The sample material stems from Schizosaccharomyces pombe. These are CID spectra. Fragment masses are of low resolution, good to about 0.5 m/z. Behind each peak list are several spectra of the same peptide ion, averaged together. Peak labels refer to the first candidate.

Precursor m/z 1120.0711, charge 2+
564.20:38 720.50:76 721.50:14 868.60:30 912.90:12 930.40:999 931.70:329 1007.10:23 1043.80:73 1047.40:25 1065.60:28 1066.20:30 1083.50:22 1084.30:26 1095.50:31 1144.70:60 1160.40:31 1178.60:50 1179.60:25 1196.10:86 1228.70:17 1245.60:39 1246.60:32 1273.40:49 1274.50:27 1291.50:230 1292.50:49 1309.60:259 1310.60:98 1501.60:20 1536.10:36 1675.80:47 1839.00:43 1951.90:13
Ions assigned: {"y6": 720.50, "y8 +PL": 930.40, "y9 +I": 1043.80, "y10 +T": 1144.70, "y17++": 1007.10, "b9": 1095.50, "b11 +TI": 1309.60, "b15": 1675.80, "b16 +Y": 1839.00, "b17 +L": 1951.90, "b10-H2O": 1178.60, "b11-H2O": 1291.50, "b13-H2O": 1501.60, "y6 isotope": 721.50, "b11 isotope": 1310.60}
Peptide: IISM(ox)DQDM(ox)ETIPLGVYLLR (0.99)
PTMs: oxidation on M4 and oxidation on M8
Calculated mass: 2238.1276 Da
Share of listed intensity explained: 69%
Bonds covered: 8 of 18
Protein's organism: Schizosaccharomyces pombe
Residues the ladder does not order: S3-E9, P12-L13, G14-V15, L18-R19